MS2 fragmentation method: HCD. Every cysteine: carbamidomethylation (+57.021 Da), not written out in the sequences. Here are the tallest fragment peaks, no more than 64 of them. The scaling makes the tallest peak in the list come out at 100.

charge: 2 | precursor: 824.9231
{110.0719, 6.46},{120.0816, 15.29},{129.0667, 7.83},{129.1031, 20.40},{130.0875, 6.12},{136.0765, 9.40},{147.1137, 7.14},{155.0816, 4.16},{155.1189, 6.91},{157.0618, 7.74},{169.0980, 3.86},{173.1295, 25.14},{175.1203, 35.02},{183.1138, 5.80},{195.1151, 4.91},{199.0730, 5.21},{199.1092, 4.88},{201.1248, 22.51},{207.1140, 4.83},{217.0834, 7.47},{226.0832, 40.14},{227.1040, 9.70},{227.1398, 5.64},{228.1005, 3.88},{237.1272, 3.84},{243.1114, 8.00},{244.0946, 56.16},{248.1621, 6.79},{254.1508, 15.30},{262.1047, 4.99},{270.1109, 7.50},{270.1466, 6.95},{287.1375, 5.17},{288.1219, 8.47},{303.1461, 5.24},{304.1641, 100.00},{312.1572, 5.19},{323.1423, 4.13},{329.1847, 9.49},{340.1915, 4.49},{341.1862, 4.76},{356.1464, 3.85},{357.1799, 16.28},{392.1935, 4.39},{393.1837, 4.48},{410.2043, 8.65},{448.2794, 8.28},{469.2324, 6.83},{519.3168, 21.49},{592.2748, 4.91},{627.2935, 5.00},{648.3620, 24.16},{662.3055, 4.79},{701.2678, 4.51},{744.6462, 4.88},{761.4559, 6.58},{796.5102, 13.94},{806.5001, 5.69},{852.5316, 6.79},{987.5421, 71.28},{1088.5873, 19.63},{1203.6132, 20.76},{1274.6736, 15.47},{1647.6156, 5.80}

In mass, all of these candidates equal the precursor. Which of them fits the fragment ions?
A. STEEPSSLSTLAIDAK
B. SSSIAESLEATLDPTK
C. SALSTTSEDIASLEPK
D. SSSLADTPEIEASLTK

The peptide is SSSLADTPEIEASLTK (D). Matching the b and y ions to the spectrum gives 1 for A, 6 for B, 1 for C and 10 for D.

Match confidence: 99%
Interpreted peaks:
m/z 129.1031: y1-H2O
m/z 130.0875: y1-NH3
m/z 147.1137: y1
m/z 157.0618: b2-H2O
m/z 244.0946: b3-H2O
m/z 248.1621: y2
m/z 262.1047: b3
m/z 270.1109: internal-ADT-H2O
m/z 288.1219: internal-ADT
m/z 340.1915: internal-PEI
m/z 357.1799: b4-H2O
m/z 448.2794: y4
m/z 469.2324: internal-PEIE
m/z 519.3168: y5
m/z 648.3620: y6
m/z 662.3055: b7
m/z 987.5421: y9
m/z 1088.5873: y10
m/z 1203.6132: y11